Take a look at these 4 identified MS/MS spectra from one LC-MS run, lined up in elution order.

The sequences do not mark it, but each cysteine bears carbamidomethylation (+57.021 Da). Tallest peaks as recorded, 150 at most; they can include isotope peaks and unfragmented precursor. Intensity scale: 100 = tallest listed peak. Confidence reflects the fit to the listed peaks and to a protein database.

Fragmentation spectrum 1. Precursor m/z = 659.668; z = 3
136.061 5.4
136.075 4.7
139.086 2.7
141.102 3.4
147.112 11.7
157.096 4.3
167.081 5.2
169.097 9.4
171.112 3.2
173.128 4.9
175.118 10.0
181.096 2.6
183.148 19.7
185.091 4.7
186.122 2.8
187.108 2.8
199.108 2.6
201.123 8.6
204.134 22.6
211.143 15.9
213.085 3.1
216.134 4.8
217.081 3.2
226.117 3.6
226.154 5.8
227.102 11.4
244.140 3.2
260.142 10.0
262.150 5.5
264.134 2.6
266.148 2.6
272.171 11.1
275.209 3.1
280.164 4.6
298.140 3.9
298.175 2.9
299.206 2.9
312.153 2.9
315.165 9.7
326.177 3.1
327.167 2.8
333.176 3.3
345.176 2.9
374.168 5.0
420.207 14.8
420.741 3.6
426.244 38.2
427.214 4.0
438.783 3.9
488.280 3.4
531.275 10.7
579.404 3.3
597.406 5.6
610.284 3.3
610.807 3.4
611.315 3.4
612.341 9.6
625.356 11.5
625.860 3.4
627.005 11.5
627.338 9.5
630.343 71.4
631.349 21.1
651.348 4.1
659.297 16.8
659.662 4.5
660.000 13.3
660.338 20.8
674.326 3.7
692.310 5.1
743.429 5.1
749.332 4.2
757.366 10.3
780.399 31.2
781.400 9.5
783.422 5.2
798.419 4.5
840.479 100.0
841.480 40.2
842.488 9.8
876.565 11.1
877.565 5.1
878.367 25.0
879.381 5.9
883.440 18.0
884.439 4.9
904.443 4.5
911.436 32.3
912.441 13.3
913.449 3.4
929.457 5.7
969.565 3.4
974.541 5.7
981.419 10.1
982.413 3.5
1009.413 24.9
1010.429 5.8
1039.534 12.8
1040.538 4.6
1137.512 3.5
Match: SRLS(+79.97)PAGEMKPLPLSEGK, probability 95%
Bond coverage: 12 of 17
Ions assigned: 147.112 is y1 +K | 204.134 is y2 +G | 333.176 is y3 +E | 420.207 is y4 +S | 630.343 is y6 +PL | 743.429 is y7 +L | 840.479 is y8 +P | 420.741 is y8++ | 244.140 is b2 +SR | 692.310 is b6 | 749.332 is b7 +G | 878.367 is b8 +E | 1009.413 is b9 +M | 1137.512 is b10 +K | 674.326 is b12++ +PL | 186.122 is y2-H2O | 187.108 is y2-NH3 | 315.165 is y3-H2O | 426.244 is b4-H3PO4 | 262.150 is b5-H3PO4++ | 326.177 is b7-H3PO4++ | 780.399 is b8-H3PO4 | 911.436 is b9-H3PO4 | 1039.534 is b10-H3PO4 | 981.419 is a9 | 627.005 is precursor-H3PO4+++ | 659.662 is precursor+++ | 141.102 is int. PA-CO | 169.097 is int. PA | 173.128 is int. LS-CO | 183.148 is int. PL-CO | 201.123 is int. LS | 211.143 is int. PL | 217.081 is int. SE | 226.117 is int. PAG | 226.154 is int. KP | 260.142 is int. MK | 280.164 is int. PLS-H2O | 298.175 is int. PLS | 427.214 is int. PLSE | 627.338 is precursor-H3PO4+++ 13C | 631.349 is y6 13C | 781.400 is b8-H3PO4 13C | 841.480 is y8 13C | 842.488 is y8 13C2 | 912.441 is b9-H3PO4 13C | 913.449 is b9-H3PO4 13C2 | 1040.538 is b10-H3PO4 13C

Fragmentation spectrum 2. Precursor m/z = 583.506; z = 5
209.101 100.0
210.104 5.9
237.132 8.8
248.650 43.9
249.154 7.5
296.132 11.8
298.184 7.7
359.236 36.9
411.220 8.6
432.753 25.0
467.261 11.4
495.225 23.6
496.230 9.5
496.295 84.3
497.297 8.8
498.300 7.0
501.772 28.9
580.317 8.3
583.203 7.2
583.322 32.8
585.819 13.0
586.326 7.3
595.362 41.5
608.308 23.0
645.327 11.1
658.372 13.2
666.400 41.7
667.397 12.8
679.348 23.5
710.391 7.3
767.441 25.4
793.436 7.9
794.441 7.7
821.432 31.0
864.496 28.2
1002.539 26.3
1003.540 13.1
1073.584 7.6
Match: AHSAQIAKPIRPGHYPASS(+79.97)PTAVHAIR, probability 85%; or AHSAQIAKPIRPGHYPAS(+79.97)SPTAVHAIR, probability 5%
These differ only in where the modification sits.
Bond coverage: 11 of 26
Ions assigned (first sequence): 359.236 is y3 +AIR | 496.295 is y4 +H | 248.650 is y4++ | 595.362 is y5 +V | 298.184 is y5++ | 666.400 is y6 +A | 767.441 is y7 +T | 864.496 is y8 +P | 432.753 is y8++ | 209.101 is b2 +AH | 296.132 is b3 +S | 495.225 is b5 +AQ | 608.308 is b6 +I | 679.348 is b7 +A | 467.261 is y9-H3PO4++ | 580.317 is a6 | 237.132 is int. VH | 658.372 is int. PIRPGH | 210.104 is b2 13C | 249.154 is y4++ 13C | 496.230 is b5 13C | 497.297 is y4 13C

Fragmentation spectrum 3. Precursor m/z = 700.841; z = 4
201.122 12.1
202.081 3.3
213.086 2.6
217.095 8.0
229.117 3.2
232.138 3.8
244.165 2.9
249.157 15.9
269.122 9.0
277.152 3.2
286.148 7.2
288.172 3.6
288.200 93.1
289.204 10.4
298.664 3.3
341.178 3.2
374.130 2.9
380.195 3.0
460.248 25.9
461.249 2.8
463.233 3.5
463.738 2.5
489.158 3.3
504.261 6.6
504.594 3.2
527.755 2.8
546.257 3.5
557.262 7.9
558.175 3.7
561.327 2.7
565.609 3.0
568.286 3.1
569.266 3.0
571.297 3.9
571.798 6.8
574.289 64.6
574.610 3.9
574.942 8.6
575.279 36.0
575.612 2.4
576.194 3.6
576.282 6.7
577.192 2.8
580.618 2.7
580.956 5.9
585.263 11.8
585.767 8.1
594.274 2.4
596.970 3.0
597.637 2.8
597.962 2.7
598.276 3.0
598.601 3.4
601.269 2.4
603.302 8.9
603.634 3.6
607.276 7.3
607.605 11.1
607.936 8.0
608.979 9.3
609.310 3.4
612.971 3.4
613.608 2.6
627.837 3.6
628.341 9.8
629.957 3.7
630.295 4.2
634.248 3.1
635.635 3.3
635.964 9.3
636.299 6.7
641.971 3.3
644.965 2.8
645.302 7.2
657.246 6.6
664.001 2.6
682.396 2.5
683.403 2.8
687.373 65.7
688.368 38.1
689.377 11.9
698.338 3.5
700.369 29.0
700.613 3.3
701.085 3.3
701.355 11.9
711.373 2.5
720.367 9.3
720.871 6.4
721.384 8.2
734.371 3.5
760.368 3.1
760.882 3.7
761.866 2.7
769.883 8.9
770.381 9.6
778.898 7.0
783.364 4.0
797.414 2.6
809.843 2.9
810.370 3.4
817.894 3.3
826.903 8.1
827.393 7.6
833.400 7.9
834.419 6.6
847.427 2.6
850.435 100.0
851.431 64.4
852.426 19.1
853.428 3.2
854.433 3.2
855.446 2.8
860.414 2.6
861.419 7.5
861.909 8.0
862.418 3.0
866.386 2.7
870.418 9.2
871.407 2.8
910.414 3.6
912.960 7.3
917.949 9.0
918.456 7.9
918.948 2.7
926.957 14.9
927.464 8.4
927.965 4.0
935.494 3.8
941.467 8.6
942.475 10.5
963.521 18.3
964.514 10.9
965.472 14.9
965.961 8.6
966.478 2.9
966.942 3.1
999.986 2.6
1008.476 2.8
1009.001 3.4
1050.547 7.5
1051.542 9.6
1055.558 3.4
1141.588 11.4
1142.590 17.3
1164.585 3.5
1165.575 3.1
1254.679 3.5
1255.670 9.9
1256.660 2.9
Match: ERPGRYPS(+79.97)EDKGLANSLYLNGDLR, probability 99%
Bond coverage: 12 of 23
Ions assigned: 288.200 is y2 +LR | 460.248 is y4 +GD | 574.289 is y5 +N | 687.373 is y6 +L | 850.435 is y7 +Y | 963.521 is y8 +L | 1050.547 is y9 +S | 1164.585 is y10 +N | 286.148 is b2 +ER | 298.664 is b5++ +PGR | 380.195 is b6++ +Y | 634.248 is b10++ | 557.262 is y5-NH3 | 833.400 is y7-NH3 | 269.122 is b2-NH3 | 463.233 is b8-H3PO4++ | 527.755 is b9-H3PO4++ | 585.263 is b10-H3PO4++ | 734.371 is b13-H3PO4++ | 769.883 is b14-H3PO4++ | 826.903 is b15-H3PO4++ | 870.418 is b16-H3PO4++ | 926.957 is b17-H3PO4++ | 966.942 is b17-H2O++ | 201.122 is int. SL | 202.081 is int. NS | 229.117 is int. DL | 249.157 is int. LY-CO | 277.152 is int. LY | 571.297 is int. PGRYP | 289.204 is y2 13C | 461.249 is y4 13C | 463.738 is b8-H3PO4++ 13C | 585.767 is b10-H3PO4++ 13C | 770.381 is b14-H3PO4++ 13C | 851.431 is y7 13C | 927.464 is b17-H3PO4++ 13C | 927.965 is b17-H3PO4++ 13C2 | 1051.542 is y9 13C

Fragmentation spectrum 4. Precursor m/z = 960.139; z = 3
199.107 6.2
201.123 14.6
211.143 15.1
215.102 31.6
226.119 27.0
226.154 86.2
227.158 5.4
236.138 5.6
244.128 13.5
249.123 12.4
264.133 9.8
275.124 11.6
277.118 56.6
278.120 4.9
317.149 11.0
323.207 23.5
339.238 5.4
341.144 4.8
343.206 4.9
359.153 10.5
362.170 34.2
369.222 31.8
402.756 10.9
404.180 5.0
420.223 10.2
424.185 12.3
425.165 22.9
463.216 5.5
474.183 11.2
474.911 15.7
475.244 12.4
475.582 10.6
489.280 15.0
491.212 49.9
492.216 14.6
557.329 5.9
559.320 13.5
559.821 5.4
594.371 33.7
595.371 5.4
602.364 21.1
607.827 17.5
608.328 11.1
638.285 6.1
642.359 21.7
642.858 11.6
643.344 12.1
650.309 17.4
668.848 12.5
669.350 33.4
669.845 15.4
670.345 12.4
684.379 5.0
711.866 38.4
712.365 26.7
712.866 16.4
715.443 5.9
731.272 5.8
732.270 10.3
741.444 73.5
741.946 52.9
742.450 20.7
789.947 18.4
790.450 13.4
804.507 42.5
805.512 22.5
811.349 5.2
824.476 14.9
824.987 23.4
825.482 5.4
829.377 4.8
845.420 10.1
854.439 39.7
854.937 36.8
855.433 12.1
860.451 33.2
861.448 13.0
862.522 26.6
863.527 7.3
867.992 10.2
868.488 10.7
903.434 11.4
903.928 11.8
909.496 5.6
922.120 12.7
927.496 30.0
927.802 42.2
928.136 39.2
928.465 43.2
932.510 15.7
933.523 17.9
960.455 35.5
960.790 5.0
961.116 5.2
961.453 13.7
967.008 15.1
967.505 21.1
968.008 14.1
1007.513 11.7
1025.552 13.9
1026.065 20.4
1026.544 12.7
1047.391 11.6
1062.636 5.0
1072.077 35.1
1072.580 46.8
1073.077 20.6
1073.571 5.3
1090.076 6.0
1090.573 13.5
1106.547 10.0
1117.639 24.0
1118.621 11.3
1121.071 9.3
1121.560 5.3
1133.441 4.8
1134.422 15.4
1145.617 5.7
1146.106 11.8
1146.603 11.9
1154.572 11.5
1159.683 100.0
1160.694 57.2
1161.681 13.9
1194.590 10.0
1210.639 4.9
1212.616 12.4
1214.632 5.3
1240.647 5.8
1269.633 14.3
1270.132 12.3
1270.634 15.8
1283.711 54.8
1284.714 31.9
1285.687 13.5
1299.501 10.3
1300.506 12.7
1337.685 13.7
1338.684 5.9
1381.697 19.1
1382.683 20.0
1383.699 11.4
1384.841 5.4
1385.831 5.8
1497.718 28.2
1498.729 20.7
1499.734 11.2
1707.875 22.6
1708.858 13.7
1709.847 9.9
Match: DVFEFPLPKPPDDPS(+79.97)PSEPLPKPPR, probability 99%
Bond coverage: 11 of 24
Protein's organism: Macaca mulatta
Ions assigned: 369.222 is y3 +PPR | 594.371 is y5 +PK | 804.507 is y7 +PL | 402.756 is y7++ | 1117.639 is y10 +PSE | 559.320 is y10++ | 1381.697 is y12 +PS(+79.97) | 903.434 is y16++ | 1121.071 is y20++ | 1194.590 is y21++ +F | 215.102 is b2 +DV | 362.170 is b3 +F | 491.212 is b4 +E | 638.285 is b5 +F | 1382.683 is b12 | 1497.718 is b13 +D | 1283.711 is y12-H3PO4 | 642.359 is y12-H3PO4++ | 1707.875 is y16-H3PO4 | 854.439 is y16-H3PO4++ | 967.008 is y18-H3PO4++ | 1072.077 is y20-H3PO4++ | 1145.617 is y21-H3PO4++ | 463.216 is a4 | 323.207 is int. PKP | 339.238 is int. LPK | 424.185 is int. FEF | 425.165 is int. PPDD | 650.309 is int. PKPPDD | 492.216 is b4 13C | 559.821 is y10++ 13C | 595.371 is y5 13C | 642.858 is y12-H3PO4++ 13C | 805.512 is y7 13C | 854.937 is y16-H3PO4++ 13C | 855.433 is y16-H3PO4++ 13C2 | 903.928 is y16++ 13C | 967.505 is y18-H3PO4++ 13C | 968.008 is y18-H3PO4++ 13C2 | 1072.580 is y20-H3PO4++ 13C | 1073.077 is y20-H3PO4++ 13C2 | 1073.571 is y20-H3PO4++ 13C3 | 1284.714 is y12-H3PO4 13C | 1498.729 is b13 13C | 1499.734 is b13 13C2

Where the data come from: The study covers Macaca mulatta and Rattus norvegicus. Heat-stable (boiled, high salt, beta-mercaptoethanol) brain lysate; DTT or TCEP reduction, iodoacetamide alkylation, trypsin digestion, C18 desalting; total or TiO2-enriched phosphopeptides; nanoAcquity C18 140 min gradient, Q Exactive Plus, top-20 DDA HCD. Cleavage enzyme: trypsin.